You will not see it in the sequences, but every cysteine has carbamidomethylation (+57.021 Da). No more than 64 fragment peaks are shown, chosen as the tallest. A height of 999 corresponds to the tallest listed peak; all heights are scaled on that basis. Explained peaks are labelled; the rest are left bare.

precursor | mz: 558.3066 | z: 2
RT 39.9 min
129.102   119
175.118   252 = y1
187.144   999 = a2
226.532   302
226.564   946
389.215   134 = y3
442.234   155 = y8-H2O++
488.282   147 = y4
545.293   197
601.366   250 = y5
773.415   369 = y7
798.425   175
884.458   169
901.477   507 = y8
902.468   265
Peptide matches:
#1 TIQGDIVVDR 0.99
Modified residues: none | Calculated monoisotopic mass: 1114.5982 Da | Matched intensity: 56% | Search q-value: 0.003 | Protein: Probable 2,3-bisphosphoglycerate-independent phosphoglycerate mutase (apgM, A0A1M7T5P0) | Organism: Fervidobacterium gondwanense | Specificity: one end was not made by the enzyme

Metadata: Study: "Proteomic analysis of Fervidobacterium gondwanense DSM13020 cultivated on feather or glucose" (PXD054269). Sample species: Fervidobacterium gondwanense DSM 13020. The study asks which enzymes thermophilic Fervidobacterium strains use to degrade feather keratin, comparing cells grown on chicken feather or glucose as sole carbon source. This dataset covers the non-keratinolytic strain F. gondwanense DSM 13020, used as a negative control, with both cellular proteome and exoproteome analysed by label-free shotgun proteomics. Recorded for this sample: strain: DSM 13020; genome: CP126501. Enzyme: trypsin. The instrument was Orbitrap Exploris 480.